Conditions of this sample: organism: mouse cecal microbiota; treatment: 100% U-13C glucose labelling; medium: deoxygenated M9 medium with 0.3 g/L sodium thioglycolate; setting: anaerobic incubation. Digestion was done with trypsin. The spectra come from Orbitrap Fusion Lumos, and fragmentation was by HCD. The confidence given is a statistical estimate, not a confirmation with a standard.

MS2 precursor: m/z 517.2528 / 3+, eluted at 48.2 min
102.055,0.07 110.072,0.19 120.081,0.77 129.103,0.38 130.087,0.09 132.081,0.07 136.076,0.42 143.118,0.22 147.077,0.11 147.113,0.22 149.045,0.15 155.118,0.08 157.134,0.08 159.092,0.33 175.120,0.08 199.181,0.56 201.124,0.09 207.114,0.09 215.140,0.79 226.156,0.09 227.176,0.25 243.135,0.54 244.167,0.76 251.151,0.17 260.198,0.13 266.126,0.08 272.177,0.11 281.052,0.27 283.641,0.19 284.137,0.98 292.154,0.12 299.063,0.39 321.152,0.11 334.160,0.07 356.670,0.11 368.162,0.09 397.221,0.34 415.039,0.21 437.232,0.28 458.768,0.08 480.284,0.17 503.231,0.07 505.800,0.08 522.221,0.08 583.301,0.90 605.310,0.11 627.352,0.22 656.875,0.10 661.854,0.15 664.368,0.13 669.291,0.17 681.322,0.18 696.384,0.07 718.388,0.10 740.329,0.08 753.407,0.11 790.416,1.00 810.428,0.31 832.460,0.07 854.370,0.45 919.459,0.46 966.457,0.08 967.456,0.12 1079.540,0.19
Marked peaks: 147.077 -> y1 | 284.137 -> y2 | 397.221 -> y3 | 583.301 -> y4 | 292.154 -> y4(2+) | 696.384 -> y5 | 753.407 -> y6 | 810.428 -> y7 | 522.221 -> b4 | 669.291 -> b5 | 740.329 -> b6 | 854.370 -> b8 | 967.456 -> b9 | 266.126 -> y2-H2O | 283.641 -> y4-NH3(2+) | 437.232 -> internal WIH | 110.072 -> imm. H | 120.081 -> imm. F | 136.076 -> imm. Y | 159.092 -> imm. W
Best hit: YKDDFAGGIWIHQ
Assignment confidence: very strong
PTMs: none | Elemental formula: C73H100N18O20 | Precursor error: +0.3 ppm | Precursor neutral mass: 1548.737 Da | Peptide ends: one end was not made by the enzyme